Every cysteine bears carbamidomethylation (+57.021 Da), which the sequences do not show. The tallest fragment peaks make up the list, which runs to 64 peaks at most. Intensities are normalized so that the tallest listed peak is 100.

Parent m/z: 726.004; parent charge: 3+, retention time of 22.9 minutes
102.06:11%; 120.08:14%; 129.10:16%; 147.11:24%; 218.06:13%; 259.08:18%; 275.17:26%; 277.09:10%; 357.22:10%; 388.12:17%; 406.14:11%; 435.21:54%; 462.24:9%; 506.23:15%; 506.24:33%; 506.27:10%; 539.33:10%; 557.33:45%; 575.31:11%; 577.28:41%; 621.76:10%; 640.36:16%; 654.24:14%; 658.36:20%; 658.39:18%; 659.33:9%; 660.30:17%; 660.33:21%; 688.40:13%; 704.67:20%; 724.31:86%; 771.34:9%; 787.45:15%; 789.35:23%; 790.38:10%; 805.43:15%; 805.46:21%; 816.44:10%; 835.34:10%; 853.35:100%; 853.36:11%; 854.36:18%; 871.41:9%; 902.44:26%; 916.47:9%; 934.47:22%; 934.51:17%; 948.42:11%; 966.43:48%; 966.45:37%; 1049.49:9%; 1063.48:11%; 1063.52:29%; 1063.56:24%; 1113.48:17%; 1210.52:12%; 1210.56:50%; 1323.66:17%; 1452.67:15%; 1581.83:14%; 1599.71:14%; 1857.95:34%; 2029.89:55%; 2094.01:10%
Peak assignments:
immonium E	102.06
immonium F	120.08
y1-18	129.10
y1	147.11
int. CG	218.06
y3	275.17
b3	357.22
y4	435.21
y5	506.24
b5-18	539.33
b5	557.33
y6	577.28
y11^2+	621.76
b6-18	640.36
b6	658.39
precursor-64^3+	704.67
y7	724.31
b7-18	787.45
y8-64	789.35
b7	805.43
y8-18	835.34
y8	853.36
b15^2+	871.41
y9-64	902.44
b8-18	916.47
b8	934.47
y9-18	948.42
y9	966.43
b9	1063.52
y10	1113.48
b10	1210.56
b11	1323.66
b12	1452.67
b13	1599.71
b18	2029.89
Proposed peptides:
- KLDTVTFEEM(+15.99)LEM(+15.99)AACGAK | near certain
Mods: oxidation on M10 and oxidation on M13
Molecular formula: C91H150N22O33S3
Theoretical neutral mass: 2174.9898 Da
Matched intensity: 61%
Bond coverage: 14 of 18
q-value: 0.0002

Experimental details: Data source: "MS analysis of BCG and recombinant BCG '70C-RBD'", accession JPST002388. Experimental condition: organism: Mycobacterium bovis BCG; medium: Sauton medium; extract: SDS-PAGE gel band, in-gel trypsin digest. Protease used: trypsin. Analysis was carried out on TripleTOF 5600.